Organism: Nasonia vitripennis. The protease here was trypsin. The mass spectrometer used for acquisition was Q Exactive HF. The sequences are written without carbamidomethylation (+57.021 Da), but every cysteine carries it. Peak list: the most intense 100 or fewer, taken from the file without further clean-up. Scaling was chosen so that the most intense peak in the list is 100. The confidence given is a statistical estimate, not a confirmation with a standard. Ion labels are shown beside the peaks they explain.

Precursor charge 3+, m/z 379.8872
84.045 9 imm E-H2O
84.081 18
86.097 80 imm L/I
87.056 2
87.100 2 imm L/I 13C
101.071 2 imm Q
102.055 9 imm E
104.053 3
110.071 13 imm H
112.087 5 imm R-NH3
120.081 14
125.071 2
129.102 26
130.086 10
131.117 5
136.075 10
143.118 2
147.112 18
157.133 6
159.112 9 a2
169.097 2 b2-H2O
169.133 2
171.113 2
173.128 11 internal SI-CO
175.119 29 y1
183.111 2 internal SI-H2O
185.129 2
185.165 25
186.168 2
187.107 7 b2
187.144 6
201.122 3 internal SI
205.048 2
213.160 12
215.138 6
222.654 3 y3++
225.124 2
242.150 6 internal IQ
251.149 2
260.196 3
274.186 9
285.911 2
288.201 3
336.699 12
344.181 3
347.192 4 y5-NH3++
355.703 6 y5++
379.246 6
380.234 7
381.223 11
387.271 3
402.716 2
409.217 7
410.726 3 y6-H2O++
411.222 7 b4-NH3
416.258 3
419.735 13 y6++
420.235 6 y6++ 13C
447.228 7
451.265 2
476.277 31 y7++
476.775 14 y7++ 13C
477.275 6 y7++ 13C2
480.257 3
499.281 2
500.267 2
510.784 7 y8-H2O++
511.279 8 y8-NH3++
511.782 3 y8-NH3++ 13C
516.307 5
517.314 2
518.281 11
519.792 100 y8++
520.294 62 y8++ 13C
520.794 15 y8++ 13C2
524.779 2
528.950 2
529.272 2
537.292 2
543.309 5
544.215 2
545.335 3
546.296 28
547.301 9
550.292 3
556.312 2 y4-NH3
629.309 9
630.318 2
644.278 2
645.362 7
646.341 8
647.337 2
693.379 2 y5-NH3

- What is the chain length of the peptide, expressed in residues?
  Residues: 9.

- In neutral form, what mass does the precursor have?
  The m/z less the proton mass (1.00728), all multiplied by 3, is 1136.640 Da.

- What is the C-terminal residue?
  It is arginine (R).

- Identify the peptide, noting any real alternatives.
  VSIQHELRR
Reliability: 0.99
Competing matches: -

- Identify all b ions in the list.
  b2.

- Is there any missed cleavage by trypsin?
  1: after R8.

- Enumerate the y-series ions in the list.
  y1, y3, y5, y6, y7 and y8.

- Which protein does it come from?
  Proteasome activator complex subunit 4 (A0A7M7J081), residues 957 to 965.